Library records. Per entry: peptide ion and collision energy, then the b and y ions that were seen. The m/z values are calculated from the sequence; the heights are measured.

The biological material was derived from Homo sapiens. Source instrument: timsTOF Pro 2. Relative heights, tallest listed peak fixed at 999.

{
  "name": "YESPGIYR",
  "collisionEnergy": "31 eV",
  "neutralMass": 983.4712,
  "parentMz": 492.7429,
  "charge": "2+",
  "mz_array": [293.11,451.27,508.29,605.34,692.37,810.37,821.42],
  "intensity_array": [789,828,315,999,762,894,868],
  "ann": ["b2","y3","y4","y5","y6","b7","y7"]
}

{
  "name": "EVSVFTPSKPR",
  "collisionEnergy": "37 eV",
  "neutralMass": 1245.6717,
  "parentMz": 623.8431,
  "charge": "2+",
  "mz_array": [272.17,316.15,415.22,562.29,584.35,685.40,832.47,931.54,1018.57,1117.64],
  "intensity_array": [500,880,559,624,999,762,677,559,585,302],
  "ann": ["y2","b3","b4","b5","y5","y6","y7","y8","y9","y10"]
}

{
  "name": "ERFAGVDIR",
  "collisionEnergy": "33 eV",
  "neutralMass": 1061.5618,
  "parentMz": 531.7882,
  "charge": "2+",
  "mz_array": [286.15,288.20,433.22,504.26,559.32,561.28,630.36,660.35,775.37,777.43,888.46],
  "intensity_array": [303,369,137,355,185,511,298,331,999,147,251],
  "ann": ["b2","y2","b3","b4","y5","b5","y6","b6","b7","y7","b8"]
}